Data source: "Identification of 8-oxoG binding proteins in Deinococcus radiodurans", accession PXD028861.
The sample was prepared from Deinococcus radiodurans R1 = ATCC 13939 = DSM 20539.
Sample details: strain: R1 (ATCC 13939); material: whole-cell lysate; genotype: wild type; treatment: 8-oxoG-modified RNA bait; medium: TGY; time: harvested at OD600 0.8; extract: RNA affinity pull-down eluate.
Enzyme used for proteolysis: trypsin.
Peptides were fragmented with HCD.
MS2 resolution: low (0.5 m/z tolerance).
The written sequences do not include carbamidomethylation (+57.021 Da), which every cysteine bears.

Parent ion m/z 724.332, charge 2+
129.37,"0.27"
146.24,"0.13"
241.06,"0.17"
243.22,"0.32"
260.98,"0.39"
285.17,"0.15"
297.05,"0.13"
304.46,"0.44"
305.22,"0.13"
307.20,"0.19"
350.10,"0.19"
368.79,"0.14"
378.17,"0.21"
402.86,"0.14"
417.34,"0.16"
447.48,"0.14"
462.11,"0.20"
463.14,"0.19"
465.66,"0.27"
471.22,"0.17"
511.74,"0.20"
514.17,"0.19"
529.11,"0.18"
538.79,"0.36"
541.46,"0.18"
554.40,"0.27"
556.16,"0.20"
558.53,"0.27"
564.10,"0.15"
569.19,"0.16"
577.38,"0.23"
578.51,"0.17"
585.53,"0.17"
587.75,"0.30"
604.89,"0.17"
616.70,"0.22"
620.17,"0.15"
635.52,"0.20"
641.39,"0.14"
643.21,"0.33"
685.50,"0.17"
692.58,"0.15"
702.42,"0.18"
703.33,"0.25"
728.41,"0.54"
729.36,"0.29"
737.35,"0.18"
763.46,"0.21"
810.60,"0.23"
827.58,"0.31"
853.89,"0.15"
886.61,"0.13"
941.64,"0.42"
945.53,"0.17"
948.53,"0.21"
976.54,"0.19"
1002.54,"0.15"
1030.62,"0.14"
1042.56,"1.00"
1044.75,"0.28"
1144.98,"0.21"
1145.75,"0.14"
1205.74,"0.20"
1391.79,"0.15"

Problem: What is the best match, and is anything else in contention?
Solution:
#1 AGNYTNVATHDER (near certain)

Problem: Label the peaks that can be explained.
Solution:
y2	304.46
y6	728.41
y7	827.58
y8	941.64
y9	1042.56
y10	1205.74
b2	129.37
b3	243.22
y7-NH3	810.60
b7-H2O	702.42
y6 13C	729.36

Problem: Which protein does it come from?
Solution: Proline dehydrogenase (DR_0814, Q9RW55), residues 221 to 233.

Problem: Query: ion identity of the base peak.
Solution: Peak m/z 1042.56 -> y9: the last 9 residues (TNVATHDER), charge 1+.

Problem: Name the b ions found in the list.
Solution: b2 and b3.